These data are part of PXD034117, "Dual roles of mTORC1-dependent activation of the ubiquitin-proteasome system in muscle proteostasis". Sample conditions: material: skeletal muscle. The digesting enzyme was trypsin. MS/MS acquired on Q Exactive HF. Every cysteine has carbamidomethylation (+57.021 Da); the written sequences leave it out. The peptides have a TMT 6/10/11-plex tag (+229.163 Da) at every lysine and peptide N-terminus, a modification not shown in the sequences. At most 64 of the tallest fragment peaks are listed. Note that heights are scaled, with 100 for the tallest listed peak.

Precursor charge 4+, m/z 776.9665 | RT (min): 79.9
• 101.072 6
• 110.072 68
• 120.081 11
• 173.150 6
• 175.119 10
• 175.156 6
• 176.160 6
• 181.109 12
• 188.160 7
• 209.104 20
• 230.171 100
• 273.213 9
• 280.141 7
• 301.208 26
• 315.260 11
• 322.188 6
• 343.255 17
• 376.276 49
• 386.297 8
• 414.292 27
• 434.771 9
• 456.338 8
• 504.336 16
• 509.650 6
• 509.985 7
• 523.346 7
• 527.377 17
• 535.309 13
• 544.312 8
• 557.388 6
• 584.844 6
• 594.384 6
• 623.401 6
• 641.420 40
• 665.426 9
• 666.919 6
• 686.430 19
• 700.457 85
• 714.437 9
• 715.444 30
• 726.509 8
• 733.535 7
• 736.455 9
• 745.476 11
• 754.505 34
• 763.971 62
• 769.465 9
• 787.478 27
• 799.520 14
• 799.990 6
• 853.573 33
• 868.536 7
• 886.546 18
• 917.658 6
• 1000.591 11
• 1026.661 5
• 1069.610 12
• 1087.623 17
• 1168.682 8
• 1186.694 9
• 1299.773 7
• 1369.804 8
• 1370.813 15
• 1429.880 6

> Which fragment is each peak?
  376.276 y1
  733.535 y2
  917.658 y4
  623.401 y7^2+
  666.919 y8^2+
  1429.880 y9
  715.444 y9^2+
  763.971 y10^2+
  509.650 y10^3+
  343.255 b1
  456.338 b2
  557.388 b3
  686.430 b4
  787.478 b5
  886.546 b6
  1000.591 b7
  1087.623 b8
  1186.694 b9
  1299.773 b10
  1370.813 b11
  769.465 b5-H2O
  868.536 b6-H2O
  1069.610 b8-H2O
  1168.682 b9-H2O
  315.260 a1
  181.109 internal AH-CO
  209.104 internal AH
  280.141 internal AHA
  322.188 internal IAH
  101.072 Imm-Q
  110.072 Imm-H
  230.171 tag ion
  509.985 y10^3+ M+1

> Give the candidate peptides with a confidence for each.
LLTETVNSVIAHAPPSAQEALKK
Estimated confidence: 99%
Another precursor seems to contribute: ALLNLVPVQK (2+, m/z 777.02): b2 414.292, y2 504.336, b3 527.377, b4 641.420, y4 700.457, b5 754.505, b6 853.573